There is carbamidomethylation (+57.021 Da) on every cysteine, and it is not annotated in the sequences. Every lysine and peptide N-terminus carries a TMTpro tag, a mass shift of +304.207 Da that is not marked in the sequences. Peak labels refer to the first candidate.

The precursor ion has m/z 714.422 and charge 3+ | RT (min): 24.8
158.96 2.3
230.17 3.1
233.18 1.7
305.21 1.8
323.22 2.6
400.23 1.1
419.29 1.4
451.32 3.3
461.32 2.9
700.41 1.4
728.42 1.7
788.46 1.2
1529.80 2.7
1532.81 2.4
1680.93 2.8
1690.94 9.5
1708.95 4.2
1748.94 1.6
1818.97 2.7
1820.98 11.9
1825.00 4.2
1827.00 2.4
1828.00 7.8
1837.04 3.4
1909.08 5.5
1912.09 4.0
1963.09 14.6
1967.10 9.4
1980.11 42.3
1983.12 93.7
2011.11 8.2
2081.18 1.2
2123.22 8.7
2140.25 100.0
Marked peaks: [(451.32, "y1+ +K"), (728.42, "y8++"), (1680.93, "y10+ +PQ"), (461.32, "b1+ +R"), (788.46, "b9++"), (1690.94, "b10+ +D"), (305.21, "cleaved tag")]
Best hit: RPQPSGSKEDK (prob. 90%)
Elemental formula: C74[13C]21H160N20[15N]6O28; Monoisotopic mass: 2140.2422 Da; Share of listed intensity explained: 6%; Cleavages seen: 4 of 10; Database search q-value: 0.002; Protein's organism: Rattus norvegicus; Precursor neutral mass: 2140.244 Da; Order not shown by the fragments: P2-Q3, P4-E9

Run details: Material from Rattus norvegicus was analysed. Sample conditions: material: hippocampus; time: aged (70 weeks old at start); tmt mix: ethanol gavage and water gavage rats; fraction: 6. Proteolytic enzyme: trypsin. The spectra were recorded on Q Exactive HF.